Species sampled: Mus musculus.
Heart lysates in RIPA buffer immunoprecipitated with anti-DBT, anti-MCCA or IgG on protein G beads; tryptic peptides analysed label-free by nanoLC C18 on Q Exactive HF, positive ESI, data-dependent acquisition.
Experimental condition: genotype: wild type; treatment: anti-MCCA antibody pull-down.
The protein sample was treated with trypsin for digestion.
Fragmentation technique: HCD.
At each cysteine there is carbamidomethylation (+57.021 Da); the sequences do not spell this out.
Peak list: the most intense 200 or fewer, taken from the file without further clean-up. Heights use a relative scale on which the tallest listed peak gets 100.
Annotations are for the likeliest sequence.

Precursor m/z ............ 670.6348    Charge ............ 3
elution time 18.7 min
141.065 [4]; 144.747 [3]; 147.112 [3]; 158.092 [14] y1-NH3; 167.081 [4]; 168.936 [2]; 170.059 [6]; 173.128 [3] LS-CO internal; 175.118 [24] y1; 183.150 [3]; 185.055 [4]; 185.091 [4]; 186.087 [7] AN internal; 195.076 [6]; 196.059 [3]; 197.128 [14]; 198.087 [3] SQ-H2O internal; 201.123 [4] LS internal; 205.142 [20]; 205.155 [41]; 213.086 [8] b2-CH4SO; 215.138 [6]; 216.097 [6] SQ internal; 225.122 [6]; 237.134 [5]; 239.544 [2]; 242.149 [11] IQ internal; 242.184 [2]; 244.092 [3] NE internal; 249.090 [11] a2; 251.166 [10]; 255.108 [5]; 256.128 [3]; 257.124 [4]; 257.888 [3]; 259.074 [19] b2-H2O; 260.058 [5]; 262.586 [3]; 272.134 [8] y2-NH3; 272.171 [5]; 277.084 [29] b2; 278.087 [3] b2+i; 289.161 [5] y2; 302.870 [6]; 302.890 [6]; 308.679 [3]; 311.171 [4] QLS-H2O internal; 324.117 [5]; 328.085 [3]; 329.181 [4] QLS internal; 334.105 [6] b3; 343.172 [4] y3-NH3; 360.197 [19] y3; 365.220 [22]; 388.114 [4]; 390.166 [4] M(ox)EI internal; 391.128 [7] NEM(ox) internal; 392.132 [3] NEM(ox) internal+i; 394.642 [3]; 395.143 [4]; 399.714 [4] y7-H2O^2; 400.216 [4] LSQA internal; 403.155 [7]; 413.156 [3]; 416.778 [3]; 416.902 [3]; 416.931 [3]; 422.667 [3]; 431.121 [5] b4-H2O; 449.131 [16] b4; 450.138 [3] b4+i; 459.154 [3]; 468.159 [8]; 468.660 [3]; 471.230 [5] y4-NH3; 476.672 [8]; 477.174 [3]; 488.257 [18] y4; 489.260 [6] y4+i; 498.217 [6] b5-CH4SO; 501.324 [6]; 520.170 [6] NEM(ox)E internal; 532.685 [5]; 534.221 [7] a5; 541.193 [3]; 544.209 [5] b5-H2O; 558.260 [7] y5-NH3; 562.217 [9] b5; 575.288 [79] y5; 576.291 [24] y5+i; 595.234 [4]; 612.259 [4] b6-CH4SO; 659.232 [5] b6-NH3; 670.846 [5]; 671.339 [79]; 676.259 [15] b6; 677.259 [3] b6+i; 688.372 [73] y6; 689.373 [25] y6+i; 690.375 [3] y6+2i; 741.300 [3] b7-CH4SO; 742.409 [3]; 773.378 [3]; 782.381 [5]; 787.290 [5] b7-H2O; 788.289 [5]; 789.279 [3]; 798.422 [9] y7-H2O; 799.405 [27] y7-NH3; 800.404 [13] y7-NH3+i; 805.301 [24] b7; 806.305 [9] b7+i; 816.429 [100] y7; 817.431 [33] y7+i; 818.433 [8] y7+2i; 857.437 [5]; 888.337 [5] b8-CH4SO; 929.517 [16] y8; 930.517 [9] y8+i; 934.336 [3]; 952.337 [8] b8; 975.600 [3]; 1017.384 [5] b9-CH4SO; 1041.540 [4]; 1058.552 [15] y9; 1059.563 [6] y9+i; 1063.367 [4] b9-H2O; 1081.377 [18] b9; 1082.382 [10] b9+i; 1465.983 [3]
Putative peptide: M(ox)EGDLNEM(ox)EIQLSQANR, very high
Mods: oxidation on M1 and oxidation on M8
Formula: C79H132N24O33S2
Calculated mass: 2008.8830 Da
Observed mass: 2008.883 Da
Order not fixed by the main ion series: M1-E2